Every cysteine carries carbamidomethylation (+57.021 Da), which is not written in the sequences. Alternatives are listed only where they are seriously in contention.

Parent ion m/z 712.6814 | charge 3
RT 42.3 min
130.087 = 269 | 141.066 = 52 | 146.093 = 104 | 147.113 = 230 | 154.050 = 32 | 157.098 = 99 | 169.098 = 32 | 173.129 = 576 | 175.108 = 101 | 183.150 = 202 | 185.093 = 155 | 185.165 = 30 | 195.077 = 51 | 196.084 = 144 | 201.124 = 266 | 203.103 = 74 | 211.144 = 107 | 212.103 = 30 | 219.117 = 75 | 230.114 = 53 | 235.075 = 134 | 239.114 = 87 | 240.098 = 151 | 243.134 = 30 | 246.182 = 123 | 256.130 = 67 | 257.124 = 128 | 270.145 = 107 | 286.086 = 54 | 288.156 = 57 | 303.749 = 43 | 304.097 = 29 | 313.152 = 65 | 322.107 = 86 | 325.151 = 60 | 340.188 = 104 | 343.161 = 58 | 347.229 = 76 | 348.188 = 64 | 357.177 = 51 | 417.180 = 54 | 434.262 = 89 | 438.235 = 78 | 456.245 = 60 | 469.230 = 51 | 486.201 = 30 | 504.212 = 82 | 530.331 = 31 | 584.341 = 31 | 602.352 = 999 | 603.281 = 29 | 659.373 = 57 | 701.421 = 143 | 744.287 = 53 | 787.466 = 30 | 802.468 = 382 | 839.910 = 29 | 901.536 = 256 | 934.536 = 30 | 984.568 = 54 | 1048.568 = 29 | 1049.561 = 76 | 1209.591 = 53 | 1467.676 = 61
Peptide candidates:
#1 TTQQPLEECDFKENGLVK, probability 0.99
Modifications: only the fixed ones | Formula: C91H146N24O33S | Calculated mass: 2135.0205 Da | Error: +0.9 ppm | Matched intensity: 19% | Bonds covered: 10 of 17 | Residues the ladder does not order: Q3-L6, N14-L16
Assigned peaks:
130.087 = 269 [y1-NH3] | 141.066 = 52 [n/a] | 146.093 = 104 [n/a] | 147.113 = 230 [y1] | 154.050 = 32 [n/a] | 157.098 = 99 [n/a] | 169.098 = 32 [n/a] | 173.129 = 576 [n/a] | 175.108 = 101 [a2] | 183.150 = 202 [n/a] | 185.093 = 155 [b2-H2O] | 185.165 = 30 [n/a] | 195.077 = 51 [n/a] | 196.084 = 144 [n/a] | 201.124 = 266 [n/a] | 203.103 = 74 [b2] | 211.144 = 107 [n/a] | 212.103 = 30 [n/a] | 219.117 = 75 [n/a] | 230.114 = 53 [n/a] | 235.075 = 134 [n/a] | 239.114 = 87 [n/a] | 240.098 = 151 [n/a] | 243.134 = 30 [n/a] | 246.182 = 123 [y2] | 256.130 = 67 [n/a] | 257.124 = 128 [n/a] | 270.145 = 107 [n/a] | 286.086 = 54 [n/a] | 288.156 = 57 [n/a] | 303.749 = 43 [n/a] | 304.097 = 29 [n/a] | 313.152 = 65 [b3-H2O] | 322.107 = 86 [n/a] | 325.151 = 60 [n/a] | 340.188 = 104 [n/a] | 343.161 = 58 [n/a] | 347.229 = 76 [n/a] | 348.188 = 64 [n/a] | 357.177 = 51 [n/a] | 417.180 = 54 [n/a] | 434.262 = 89 [n/a] | 438.235 = 78 [n/a] | 456.245 = 60 [n/a] | 469.230 = 51 [n/a] | 486.201 = 30 [n/a] | 504.212 = 82 [n/a] | 530.331 = 31 [y5] | 584.341 = 31 [n/a] | 602.352 = 999 [n/a] | 603.281 = 29 [n/a] | 659.373 = 57 [y6] | 701.421 = 143 [n/a] | 744.287 = 53 [n/a] | 787.466 = 30 [y7] | 802.468 = 382 [n/a] | 839.910 = 29 [n/a] | 901.536 = 256 [n/a] | 934.536 = 30 [y8] | 984.568 = 54 [n/a] | 1048.568 = 29 [n/a] | 1049.561 = 76 [y9] | 1209.591 = 53 [y10] | 1467.676 = 61 [y12]

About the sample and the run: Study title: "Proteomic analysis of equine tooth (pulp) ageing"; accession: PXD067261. Derived from Equus caballus. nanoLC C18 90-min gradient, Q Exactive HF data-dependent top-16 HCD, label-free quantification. Experimental condition: material: dental pulp of cheek tooth; extract: guanidine hydrochloride extract. Enzyme: trypsin. These spectra were measured on Q Exactive HF.